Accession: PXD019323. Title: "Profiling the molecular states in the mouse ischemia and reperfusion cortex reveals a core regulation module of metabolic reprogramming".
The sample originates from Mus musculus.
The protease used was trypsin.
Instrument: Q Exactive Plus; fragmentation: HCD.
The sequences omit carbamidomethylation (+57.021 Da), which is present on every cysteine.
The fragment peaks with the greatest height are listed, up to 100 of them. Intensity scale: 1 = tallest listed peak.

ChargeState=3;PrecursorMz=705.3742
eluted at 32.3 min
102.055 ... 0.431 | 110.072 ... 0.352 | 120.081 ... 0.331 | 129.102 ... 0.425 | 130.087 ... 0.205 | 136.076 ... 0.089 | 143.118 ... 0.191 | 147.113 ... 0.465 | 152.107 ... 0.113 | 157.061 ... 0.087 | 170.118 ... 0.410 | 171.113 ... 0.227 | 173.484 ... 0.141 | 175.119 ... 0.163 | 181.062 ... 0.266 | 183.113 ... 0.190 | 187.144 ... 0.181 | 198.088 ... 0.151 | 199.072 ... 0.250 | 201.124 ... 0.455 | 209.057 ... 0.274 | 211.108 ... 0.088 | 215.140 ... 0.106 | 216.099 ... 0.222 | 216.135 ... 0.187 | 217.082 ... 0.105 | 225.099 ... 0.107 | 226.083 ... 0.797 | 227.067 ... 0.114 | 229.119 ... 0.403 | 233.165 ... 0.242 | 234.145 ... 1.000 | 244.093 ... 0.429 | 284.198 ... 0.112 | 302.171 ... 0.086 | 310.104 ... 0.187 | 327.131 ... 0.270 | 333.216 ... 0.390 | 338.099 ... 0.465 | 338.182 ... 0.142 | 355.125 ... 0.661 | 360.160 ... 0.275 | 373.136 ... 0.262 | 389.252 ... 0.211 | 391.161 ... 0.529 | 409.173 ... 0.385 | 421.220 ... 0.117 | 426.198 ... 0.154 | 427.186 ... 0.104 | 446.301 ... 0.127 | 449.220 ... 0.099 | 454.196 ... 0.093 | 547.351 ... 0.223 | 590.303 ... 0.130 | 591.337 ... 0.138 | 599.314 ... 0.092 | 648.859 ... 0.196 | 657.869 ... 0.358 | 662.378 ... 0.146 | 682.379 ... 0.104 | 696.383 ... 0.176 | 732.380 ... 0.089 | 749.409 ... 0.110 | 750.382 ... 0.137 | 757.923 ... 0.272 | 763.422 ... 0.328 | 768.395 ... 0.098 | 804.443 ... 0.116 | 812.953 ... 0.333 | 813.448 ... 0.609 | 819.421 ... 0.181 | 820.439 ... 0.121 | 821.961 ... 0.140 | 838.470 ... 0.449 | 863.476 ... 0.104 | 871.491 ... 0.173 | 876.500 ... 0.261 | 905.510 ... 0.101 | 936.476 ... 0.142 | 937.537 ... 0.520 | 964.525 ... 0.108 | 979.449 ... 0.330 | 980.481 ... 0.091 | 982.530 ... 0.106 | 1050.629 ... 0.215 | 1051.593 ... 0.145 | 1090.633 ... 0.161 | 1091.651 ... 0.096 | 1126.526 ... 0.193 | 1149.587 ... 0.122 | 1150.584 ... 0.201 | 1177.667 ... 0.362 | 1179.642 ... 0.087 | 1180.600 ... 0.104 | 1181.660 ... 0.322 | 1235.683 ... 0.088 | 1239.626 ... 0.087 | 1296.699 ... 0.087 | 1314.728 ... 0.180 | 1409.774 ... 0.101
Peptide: ENEVQSLHSK(hib)LTDTLVSK
Est. probability: 90%
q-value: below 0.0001; From protein: Kinectin (Ktn1, Q61595); Taxon: Mus musculus; Observed mass: 2113.101 Da
Marked peaks: a1 at 102.055; Imm-H at 110.072; y1-H2O at 129.102; y1-NH3 at 130.087; y1 at 147.113; int SL-H2O at 183.113; int TD-H2O at 199.072; int SL at 201.124; int EV-H2O at 211.108; y4-NH3++ at 215.140; a2 at 216.099; y2-H2O at 216.135; int TD at 217.082; int HS at 225.099; b2-H2O at 226.083; b2-NH3 at 227.067; int EV at 229.119; y2 at 234.145; b2 at 244.093; int SK(hib) at 302.171; y3 at 333.216; int SLH at 338.182; b3-H2O at 355.125; b3 at 373.136; y4 at 446.301; b4-H2O at 454.196; y5 at 547.351; y11-H2O++ at 648.859; y11++ at 657.869; y6 at 662.378; y13-NH3++ at 749.409; y13++ at 757.923; y7 at 763.422; y14-H2O++ at 812.953; y14-NH3++ at 813.448; y14++ at 821.961; y15++ at 871.491; y8 at 876.500; y9 at 1090.633; y10 at 1177.667; y11-H2O at 1296.699; y11 at 1314.728